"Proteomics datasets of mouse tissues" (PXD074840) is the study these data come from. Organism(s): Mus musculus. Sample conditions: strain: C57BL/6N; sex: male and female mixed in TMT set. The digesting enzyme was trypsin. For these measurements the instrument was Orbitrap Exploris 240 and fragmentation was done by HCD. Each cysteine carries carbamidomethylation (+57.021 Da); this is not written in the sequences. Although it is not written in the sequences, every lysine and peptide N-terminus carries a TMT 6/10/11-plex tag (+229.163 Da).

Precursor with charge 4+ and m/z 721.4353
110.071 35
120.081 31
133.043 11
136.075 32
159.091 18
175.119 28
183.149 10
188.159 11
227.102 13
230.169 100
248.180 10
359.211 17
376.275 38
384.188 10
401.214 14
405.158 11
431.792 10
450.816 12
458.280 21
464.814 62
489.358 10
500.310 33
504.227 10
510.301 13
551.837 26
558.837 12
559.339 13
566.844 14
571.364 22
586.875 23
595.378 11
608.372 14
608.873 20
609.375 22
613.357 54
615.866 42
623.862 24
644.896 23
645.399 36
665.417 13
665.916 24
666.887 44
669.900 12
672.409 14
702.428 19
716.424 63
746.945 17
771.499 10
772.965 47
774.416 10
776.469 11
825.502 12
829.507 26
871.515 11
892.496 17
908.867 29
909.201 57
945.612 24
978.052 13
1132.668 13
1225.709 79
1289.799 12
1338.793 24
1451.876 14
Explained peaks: 175.119 [y1 +R]; 401.214 [y3 +PE]; 500.310 [y6 2+ +IQK]; 1225.709 [y8 +PE]; 613.357 [y8 2+]; 1338.793 [y9 +L]; 669.900 [y9 2+]; 1451.876 [y10 +I]; 978.052 [y14 2+]; 359.211 [b1 +E]; 458.280 [b2 +V]; 571.364 [b3 +I]; 464.814 [b4 2+ +K]; 586.875 [b6 2+ +PF]; 666.887 [b7 2+ +C]; 716.424 [b8 2+ +V]; 772.965 [b9 2+ +I]; 829.507 [b10 2+ +L]; 384.188 [y3-NH3]; 227.102 [internal PE]; 405.158 [internal PFC]; 504.227 [internal PFCV]; 825.502 [internal PEIQK]; 120.081 [imm(F)]; 133.043 [imm(C(cam))]; 230.169 [cleaved tag]
Peptide: EVIKPFCVILPEIQKPER
Estimated confidence: secure
Modified residues: only the fixed ones
Formula: C125[13C]12H227N28[15N]3O33S
Theoretical neutral mass: 2881.7072 Da
Matched intensity: 52%
Bonds covered: 12 of 17
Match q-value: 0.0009
Neutral mass: 2881.712 Da
Specificity: one end was not made by the enzyme
Order not fixed by the main ion series: P5-F6, P11-E12, I13-K15, P16-E17